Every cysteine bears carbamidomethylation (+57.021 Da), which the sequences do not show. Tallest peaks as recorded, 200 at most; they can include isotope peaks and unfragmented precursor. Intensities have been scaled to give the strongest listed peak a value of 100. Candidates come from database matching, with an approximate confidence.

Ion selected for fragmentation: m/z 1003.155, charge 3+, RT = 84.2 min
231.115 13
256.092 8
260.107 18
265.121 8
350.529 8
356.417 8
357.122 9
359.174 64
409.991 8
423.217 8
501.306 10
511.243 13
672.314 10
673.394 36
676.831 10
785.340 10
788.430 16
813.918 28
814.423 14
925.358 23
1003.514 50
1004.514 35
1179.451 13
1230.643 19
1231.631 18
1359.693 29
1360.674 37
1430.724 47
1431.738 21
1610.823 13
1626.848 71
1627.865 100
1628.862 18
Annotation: 673.394 = y5, 788.430 = y6 +D, 1230.643 = y10, 1359.693 = y11 +E, 1430.724 = y12 +A, 1626.848 = y14 +PV, 813.918 = y14++, 231.115 = b2 +VM, 359.174 = b3 +Q, 260.107 = MQ internal, 814.423 = y14++ iso1, 1431.738 = y12 iso1, 1627.865 = y14 iso1, 1628.862 = y14 iso2
Putative IDs:
1) VMQMNIDTGVYEPVAENITNDEQLKR (highly likely)
Modifications: none
Share of listed intensity explained: 62%
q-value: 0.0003
Stretches of unproven order: V1-M2, M4-E12, P13-V14, N17-N20, E22-R26

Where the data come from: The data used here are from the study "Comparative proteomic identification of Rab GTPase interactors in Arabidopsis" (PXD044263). Species sampled: Arabidopsis thaliana. The sample: strain: Col-0; material: roots; treatment: naphthyl acetic acid; dose: 5 µM; time: 3 days after treatment (17 days growth); medium: 0.3x Murashige and Skoog, 1% sucrose, liquid; extract: anti-GFP co-immunoprecipitation of crosslinked microsomes. Proteolytic enzyme: trypsin. Measured on Q Exactive.